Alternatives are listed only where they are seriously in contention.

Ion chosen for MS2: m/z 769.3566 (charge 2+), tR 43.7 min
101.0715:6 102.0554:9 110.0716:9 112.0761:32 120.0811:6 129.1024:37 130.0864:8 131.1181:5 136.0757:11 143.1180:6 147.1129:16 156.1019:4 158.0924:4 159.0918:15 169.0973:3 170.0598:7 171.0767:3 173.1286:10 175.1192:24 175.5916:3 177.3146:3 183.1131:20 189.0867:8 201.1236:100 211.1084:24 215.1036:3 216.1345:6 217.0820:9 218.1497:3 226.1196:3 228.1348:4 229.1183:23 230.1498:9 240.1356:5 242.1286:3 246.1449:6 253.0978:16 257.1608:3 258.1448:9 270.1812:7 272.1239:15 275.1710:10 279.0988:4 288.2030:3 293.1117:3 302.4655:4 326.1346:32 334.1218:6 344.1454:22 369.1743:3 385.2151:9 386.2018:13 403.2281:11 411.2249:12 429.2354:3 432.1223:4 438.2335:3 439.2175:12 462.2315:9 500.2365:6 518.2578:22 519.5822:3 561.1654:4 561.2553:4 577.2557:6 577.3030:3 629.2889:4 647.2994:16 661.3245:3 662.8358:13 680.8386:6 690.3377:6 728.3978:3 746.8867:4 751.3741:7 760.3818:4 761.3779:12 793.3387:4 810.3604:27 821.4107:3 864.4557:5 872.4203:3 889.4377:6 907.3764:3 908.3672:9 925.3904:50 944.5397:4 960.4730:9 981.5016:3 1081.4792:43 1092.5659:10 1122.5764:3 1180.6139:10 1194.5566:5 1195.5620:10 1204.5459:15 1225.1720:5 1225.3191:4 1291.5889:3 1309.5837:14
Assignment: EVDLK(+27.99)DYEDQQK
Probability: 0.90
PTMs: formylation on K5
Molecular formula: C65H100N16O27
Monoisotopic mass: 1536.6944 Da
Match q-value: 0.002
From protein: Fibrinogen alpha chain (FGA, P02671)
Position in protein: 191-202
Organism: Homo sapiens
Precursor neutral mass: 1536.699 Da
Residues the ladder does not order: E1-V2
Peak assignments: 101.0715: immonium Q; 102.0554: a1; 129.1024: y1-H2O; 130.0864: y1-NH3; 136.0757: immonium Y; 147.1129: y1; 201.1236: a2; 211.1084: b2-H2O; 215.1036: int(VD); 229.1183: b2; 257.1608: y2-H2O; 258.1448: y2-NH3; 270.1812: int(LK(+27.99)); 272.1239: int(K(+27.99)D); 275.1710: y2; 279.0988: int(DY); 293.1117: int(YE); 326.1346: b3-H2O; 344.1454: b3; 386.2018: y3-NH3; 403.2281: y3; 439.2175: b4-H2O; 500.2365: int(DLK(+27.99)D); 518.2578: y4; 629.2889: y5-H2O; 647.2994: y5; 793.3387: y6-NH3; 810.3604: y6; 907.3764: y7-H2O; 908.3672: y7-NH3; 925.3904: y7; 1081.4792: y8; 1194.5566: y9; 1291.5889: y10-H2O; 1309.5837: y10

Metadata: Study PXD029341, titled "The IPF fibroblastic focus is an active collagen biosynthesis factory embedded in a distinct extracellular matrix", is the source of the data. Sample organism: Homo sapiens. Recorded for this sample: material: lung tissue, laser capture microdissected; clinical group: non-fibrotic control. The protein sample was treated with trypsin for digestion. The peptide ions were fragmented by HCD; the mass spectrometer was Q Exactive HF.